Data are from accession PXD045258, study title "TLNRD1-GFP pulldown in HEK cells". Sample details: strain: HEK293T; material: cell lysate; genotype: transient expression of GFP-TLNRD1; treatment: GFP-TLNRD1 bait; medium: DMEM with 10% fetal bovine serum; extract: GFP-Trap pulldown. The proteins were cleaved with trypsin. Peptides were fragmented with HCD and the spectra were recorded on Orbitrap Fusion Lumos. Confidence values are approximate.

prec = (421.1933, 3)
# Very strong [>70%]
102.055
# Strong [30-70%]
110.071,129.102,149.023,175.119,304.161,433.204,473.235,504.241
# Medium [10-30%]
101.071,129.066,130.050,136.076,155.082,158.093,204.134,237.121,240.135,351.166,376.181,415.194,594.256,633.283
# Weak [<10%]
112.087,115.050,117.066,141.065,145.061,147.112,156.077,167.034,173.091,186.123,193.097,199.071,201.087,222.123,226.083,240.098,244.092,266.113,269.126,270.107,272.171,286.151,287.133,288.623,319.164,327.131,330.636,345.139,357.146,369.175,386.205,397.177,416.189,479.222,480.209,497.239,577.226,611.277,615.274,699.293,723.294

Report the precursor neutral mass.
Computed: 1260.558 Da. Method: (m/z − 1.00728) × 3.

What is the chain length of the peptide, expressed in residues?
10 residues.

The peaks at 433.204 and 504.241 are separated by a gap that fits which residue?
The difference is 71.037, which corresponds to alanine (A), residue mass 71.037.

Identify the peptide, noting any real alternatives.
1. EKEQNEAEER, probability 99%

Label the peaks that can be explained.
a1 (102.055), y3 (433.204), y4 (504.241), y2 (304.161), y1 (175.119), b2-H2O (240.135), y3-H2O (415.194), y1-NH3 (158.093), y5 (633.283), Imm-Q (101.071), b3-H2O (369.175), int(KEQ) (386.205), int(NE-H2O) (226.083), y5-H2O (615.274), b5-H2O (611.277), y2-NH3 (287.133), Imm-R-NH3 (112.087), int(EA) (201.087), y2-H2O (286.151), int(NE) (244.092), b4-H2O (497.239), int(EA-CO) (173.091)

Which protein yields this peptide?
Zinc finger protein 638 (ZNF638, Q14966), residues 1966 to 1975.

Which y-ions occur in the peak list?
y1, y2, y3, y4 and y5.